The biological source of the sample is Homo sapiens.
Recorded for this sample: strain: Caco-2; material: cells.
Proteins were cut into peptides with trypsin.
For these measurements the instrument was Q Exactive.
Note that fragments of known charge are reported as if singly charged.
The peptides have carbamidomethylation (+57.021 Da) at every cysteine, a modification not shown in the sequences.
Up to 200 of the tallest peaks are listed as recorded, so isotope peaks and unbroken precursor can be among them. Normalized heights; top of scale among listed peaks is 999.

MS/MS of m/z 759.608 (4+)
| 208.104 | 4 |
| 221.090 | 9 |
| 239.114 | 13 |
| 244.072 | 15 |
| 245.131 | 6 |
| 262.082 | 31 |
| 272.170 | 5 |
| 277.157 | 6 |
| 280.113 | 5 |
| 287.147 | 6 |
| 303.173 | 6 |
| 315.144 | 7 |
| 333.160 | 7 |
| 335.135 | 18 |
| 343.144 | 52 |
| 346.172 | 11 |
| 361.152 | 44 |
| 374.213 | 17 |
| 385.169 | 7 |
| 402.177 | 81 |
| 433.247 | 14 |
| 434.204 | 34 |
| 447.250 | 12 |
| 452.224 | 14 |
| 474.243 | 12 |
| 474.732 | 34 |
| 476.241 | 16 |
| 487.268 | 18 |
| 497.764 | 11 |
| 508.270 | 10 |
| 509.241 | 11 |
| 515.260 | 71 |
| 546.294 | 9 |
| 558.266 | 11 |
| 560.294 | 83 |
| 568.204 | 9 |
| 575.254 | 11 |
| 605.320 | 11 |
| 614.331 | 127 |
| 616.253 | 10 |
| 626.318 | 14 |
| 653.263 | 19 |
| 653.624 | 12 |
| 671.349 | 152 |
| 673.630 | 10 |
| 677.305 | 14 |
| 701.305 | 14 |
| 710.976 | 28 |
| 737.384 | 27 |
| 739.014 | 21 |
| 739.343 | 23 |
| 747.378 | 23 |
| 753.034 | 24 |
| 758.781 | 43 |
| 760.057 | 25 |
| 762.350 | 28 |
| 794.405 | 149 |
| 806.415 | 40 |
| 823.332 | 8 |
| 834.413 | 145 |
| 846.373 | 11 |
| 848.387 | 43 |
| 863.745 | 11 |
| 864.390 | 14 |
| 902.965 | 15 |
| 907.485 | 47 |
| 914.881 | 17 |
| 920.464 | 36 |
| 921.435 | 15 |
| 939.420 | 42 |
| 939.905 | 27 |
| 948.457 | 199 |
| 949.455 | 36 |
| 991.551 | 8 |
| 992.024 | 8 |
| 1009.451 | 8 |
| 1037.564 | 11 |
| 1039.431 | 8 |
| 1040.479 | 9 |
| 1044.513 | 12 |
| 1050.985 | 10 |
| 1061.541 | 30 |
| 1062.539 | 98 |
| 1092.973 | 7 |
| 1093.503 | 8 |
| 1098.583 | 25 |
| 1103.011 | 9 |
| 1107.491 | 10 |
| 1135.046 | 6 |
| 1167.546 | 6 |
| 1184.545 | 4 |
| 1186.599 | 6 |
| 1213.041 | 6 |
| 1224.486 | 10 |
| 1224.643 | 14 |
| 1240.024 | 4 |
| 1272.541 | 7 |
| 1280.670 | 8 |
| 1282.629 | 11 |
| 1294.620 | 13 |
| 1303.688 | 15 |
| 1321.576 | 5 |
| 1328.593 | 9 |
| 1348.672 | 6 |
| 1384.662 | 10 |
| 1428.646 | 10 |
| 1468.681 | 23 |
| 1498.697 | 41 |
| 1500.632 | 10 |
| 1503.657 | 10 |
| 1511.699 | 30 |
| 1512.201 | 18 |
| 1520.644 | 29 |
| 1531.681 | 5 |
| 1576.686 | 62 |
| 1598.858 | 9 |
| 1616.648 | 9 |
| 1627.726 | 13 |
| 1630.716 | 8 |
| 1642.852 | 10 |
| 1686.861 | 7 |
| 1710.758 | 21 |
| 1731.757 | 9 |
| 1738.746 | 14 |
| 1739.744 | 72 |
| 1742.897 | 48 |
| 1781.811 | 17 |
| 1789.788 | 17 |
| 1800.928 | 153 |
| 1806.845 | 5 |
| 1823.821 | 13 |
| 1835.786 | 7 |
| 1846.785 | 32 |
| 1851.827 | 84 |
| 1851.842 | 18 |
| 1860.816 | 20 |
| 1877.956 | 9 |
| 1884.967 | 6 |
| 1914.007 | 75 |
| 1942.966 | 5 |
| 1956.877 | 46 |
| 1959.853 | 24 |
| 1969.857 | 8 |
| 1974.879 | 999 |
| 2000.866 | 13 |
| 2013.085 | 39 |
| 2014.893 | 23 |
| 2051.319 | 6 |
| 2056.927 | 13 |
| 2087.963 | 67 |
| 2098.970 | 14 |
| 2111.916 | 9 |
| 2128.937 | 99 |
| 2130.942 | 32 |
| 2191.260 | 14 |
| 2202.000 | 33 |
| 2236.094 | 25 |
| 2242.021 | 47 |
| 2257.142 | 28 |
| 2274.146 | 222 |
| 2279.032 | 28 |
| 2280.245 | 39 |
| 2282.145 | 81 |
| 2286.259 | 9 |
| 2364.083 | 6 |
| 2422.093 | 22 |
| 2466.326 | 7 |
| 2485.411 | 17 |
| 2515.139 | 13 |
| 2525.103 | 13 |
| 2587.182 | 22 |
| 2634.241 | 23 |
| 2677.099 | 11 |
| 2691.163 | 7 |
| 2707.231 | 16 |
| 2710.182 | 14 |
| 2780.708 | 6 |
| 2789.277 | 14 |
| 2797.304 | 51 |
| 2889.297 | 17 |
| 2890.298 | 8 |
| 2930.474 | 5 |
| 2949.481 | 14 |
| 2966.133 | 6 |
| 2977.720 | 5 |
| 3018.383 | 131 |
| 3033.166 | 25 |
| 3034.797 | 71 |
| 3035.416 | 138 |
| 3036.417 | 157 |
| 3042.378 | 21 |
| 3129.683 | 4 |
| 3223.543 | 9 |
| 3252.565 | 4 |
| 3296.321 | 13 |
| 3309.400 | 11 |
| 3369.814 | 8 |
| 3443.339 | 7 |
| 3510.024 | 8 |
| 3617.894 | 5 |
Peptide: THYIVGYNLPSYEYLYNLGDQYALK plus a calcium ion in place of two protons (+37.947 Da), site not determined
Confidence: probable
Organism: Homo sapiens
Explained peaks:
y6	737.384
y7	794.405
y8	907.485
y13	1627.726
y15^2+	939.420
y16	1974.879
y17	2087.963
y18	2202.000
y20	2422.093
y22	2634.241
y23	2797.304
b2	239.114
b3	402.177
b4	515.260
b5	614.331
b6	671.349
b7	834.413
b8	948.457
b8^2+	474.732
b9	1061.541
b14	1738.746
b15	1851.827
b16	2014.893
b17	2128.937
b18	2242.021
b24	2889.297
y5-17	605.320
y5-17^2+	303.173
y15-17	1860.816
y16-18	1956.877
b9-17	1044.513
b17-17	2111.916
b21-17	2525.103
a4	487.268
a7	806.415
a8	920.464
a15	1823.821
parent	3035.416
int. GY	221.090
int. YI	277.157
int. GYN	335.135
int. YIVG	433.247
int. VGYN	434.204
b8 M+1	949.455
b24 M+1	2890.298
parent M+1	3036.417